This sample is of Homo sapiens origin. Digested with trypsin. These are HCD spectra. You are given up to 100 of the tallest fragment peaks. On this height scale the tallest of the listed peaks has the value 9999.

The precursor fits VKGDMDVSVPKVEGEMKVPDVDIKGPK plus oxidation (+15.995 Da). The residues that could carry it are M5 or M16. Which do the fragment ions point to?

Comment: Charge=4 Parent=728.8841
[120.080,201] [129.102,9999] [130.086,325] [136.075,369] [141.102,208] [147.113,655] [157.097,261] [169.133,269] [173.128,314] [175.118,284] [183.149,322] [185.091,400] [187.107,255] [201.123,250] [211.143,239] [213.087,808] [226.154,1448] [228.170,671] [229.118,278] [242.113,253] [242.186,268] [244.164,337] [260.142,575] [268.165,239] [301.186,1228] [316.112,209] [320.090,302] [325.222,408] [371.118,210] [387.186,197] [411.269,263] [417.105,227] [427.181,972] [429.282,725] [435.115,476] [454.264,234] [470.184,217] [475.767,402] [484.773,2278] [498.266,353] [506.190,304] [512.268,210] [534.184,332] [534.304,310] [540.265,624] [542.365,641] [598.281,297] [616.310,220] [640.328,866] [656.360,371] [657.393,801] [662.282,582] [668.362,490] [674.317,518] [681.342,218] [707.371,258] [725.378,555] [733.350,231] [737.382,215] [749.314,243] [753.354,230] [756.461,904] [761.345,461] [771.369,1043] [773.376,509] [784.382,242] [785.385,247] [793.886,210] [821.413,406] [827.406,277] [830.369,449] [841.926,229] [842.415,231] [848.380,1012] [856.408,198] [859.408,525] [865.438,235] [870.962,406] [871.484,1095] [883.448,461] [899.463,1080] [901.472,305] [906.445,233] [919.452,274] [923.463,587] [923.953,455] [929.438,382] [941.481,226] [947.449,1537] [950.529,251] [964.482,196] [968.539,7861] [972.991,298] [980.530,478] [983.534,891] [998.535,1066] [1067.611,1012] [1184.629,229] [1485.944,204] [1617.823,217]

Answer: M5 (VKGDM[Oxidation]DVSVPKVEGEMKVPDVDIKGPK). The assignment to M5 agrees with b(8)+ at 848.380, b(9)+ at 947.449 and y(18)++ at 983.534, while the assignment to M16 does not.

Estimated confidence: 99%
Explained peaks: y(1)+ at 147.113 | y(2)+ at 244.164 | y(3)+ at 301.186 | y(4)+ at 429.282 | y(5)+ at 542.365 | y(6)+ at 657.393 | y(7)+ at 756.461 | y(8)+ at 871.484 | y(9)+ at 968.539 | y(9)++ at 484.773 | y(10)+ at 1067.611 | y(10)++ at 534.304 | y(16)++ at 870.962 | y(18)++ at 983.534 | b(2)+ at 228.170 | b(6)+ at 662.282 | b(7)+ at 761.345 | b(8)+ at 848.380 | b(9)+ at 947.449 | b(15)++ at 793.886 | b(16)++ at 859.408 | b(17)++ at 923.463 | b(18)++ at 972.991 | b(19)+++ at 681.342 | y(1)-H2O+ at 129.102 | y(1)-NH3+ at 130.086 | y(2)-H2O+ at 226.154 | y(4)-H2O+ at 411.269 | y(9)-H2O+ at 950.529 | y(9)-H2O++ at 475.767 | b(2)-NH3+ at 211.143 | b(3)-NH3+ at 268.165 | b(6)-CH4SO+ at 598.281 | b(8)-CH4SO+ at 784.382 | b(8)-H2O+ at 830.369 | b(9)-CH4SO+ at 883.448 | b(9)-H2O+ at 929.438 | b(18)-NH3++ at 964.482 | a(7)+ at 733.350 | a(9)+ at 919.452 | int. PD-CO at 185.091 | int. VS at 187.107 | int. VE-CO at 201.123 | int. PD at 213.087 | int. VE at 229.118 | int. IK at 242.186 | int. MK at 260.142 | int. EGE at 316.112 | int. GDM[Oxidation] at 320.090 | int. VPK at 325.222 | int. PDVD at 427.181 | int. GDM[Oxidation]D at 435.115 | int. PKVE at 454.264 | int. PDVDI at 540.265 | int. PKVEGE at 640.328 | int. PDVDIK at 668.362 | b(8)-CH4SO+ M+1 at 785.385